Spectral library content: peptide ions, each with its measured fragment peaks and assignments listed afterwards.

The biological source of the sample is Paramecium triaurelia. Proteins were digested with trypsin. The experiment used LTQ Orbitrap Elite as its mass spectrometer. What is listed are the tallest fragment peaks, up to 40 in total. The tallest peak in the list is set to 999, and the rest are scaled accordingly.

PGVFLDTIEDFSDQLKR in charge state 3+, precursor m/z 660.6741
120.08   363 imm(F)
155.08   639 b2
175.12   185 y1
226.15   144
233.16   105
254.15   582 b3
304.17   139 int. GVF
373.22   258
376.19   102 int. FLD
401.22   284 b4
447.25   286 y7(2+)
477.23   105 int. FLDT
504.76   160 y8(2+)
514.30   193 b5
544.36   226 y4
560.27   109 y9-H2O(2+)
566.37   160
569.28   244 y9(2+)
625.82   159 y10(2+)
629.33   325 b6
654.67   128 precursor-H2O(3+)
676.35   291 y11(2+)
712.36   265 b7-H2O
730.38   375 b7
733.86   568 y12(2+)
746.42   653 y6
786.45   124
790.40   589 y13(2+)
854.93   117 y14-H2O(2+)
863.94   882 y14(2+)
893.48   440 y7
913.47   225 y15(2+)
941.98   584 y16(2+)
1008.51   691 y8
1087.53   241 b10
1119.54   143 y9-H2O
1137.55   999 y9
1250.64   174 y10
1351.68   108 y11
1466.71   178 y12
P(correct): 99%

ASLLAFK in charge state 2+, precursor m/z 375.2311
113.07   70
120.08   50 imm(F)
131.08   306 a2
141.07   18 b2-H2O
147.11   169 y1
159.08   314 b2
173.13   149 int. SL-CO
183.11   17 int. SL-H2O
185.13   36 int. LA
191.12   34 int. AF-CO
199.18   96 int. LL-CO
201.12   85 int. SL
219.11   22 int. AF
227.17   100 int. LL
254.15   254 b3-H2O
272.16   64 b3
276.17   57 y2-H2O
294.18   499 y2
296.20   104 y5(2+)
298.21   138 int. LLA
314.21   79 int. SLL
324.19   20
330.18   14
332.20   33 int. LAF
339.71   29 y6(2+)
344.71   28
357.24   31
365.22   687 y3
385.24   91 b4
395.23   27
417.29   39
445.28   21 int. LLAF
478.30   999 y4
504.32   16
514.30   12
532.31   17
591.39   928 y5
660.41   93 y6-H2O
678.42   884 y6
688.40   100
P(correct): 99%